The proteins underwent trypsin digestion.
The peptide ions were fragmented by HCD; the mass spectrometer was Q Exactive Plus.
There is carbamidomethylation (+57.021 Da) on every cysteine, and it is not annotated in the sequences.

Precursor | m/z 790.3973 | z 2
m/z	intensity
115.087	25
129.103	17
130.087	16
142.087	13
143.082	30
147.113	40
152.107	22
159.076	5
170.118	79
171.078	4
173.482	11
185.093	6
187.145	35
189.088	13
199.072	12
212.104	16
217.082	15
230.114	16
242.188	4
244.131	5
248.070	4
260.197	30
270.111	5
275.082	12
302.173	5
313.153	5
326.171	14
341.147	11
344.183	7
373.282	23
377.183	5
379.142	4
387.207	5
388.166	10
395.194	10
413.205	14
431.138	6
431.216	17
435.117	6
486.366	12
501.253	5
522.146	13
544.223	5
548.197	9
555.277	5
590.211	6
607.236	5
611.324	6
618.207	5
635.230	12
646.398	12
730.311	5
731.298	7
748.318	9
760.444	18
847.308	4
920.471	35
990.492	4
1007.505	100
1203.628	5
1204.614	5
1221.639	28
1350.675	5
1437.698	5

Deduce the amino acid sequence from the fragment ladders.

The uncharged mass of the precursor at m/z 790.3973 (2+) is 1578.780 Da.

y ladder (C-terminus first), start = water + proton (19.018):
y1 147.113: +128.095 = K
y2 260.197: +113.084 = L/I
y3 373.282: +113.085 = L/I
y4 486.366: +113.084 = L/I
y5 646.398: +160.032 = C(+57.02)
y6 760.444: +114.046 = N
y7 920.471: +160.027 = C(+57.02)
y8 1007.505: +87.034 = S
y? 1221.639: +214.134 = a gap (could be L/I + T, in either order)
y? 1350.675: +129.036 = E
y? 1437.698: +87.023 = S
Going from the last y ion to the whole peptide (MH+): 142.09 = a mass that would fit A + A

The b-ion series, read from the N-terminus, with a start of 1.007 (one proton):
b2 143.082: +142.075 = a mass that would fit A + A
b3 230.114: +87.032 = S

From these steps alone: {142.075}SE{214.134}SCNCLLLK. Any L could be I.

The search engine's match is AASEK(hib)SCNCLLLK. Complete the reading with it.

142.075: AA, 142.074 by calculation
214.134: K(hib), 214.132 by calculation
Calculated mass 1578.775 Da; observed 1578.780 Da.

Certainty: 0.90
Labelled peaks: y8 1007.505, y1 147.113, y7 920.471, y2 260.197, b2 143.082, y9 1221.639, a2 115.087, y3 373.282, y6 760.444, SEK(hib) internal 431.216, y1-H2O 129.103, b3-H2O 212.104, b3 230.114, y1-NH3 130.087, SE internal 217.082, SEK(hib)-H2O internal 413.205, EK(hib)-H2O internal 326.171, SCNC internal 522.146, SE-CO internal 189.088, y5 646.398, y4 486.366, SE-H2O internal 199.072, CN internal 275.082, b4-H2O 341.147, NCL internal 388.166, CNCL internal 548.197, EK(hib) internal 344.183, y9 2+ 611.324, y10 1350.675, K(hib)S internal 302.173, NCLL internal 501.253, y9-NH3 1204.614, b5-H2O 555.277, AS internal 159.076, y9-H2O 1203.628, CLL internal 387.207, y11 1437.698, SC internal 248.070, y2-H2O 242.188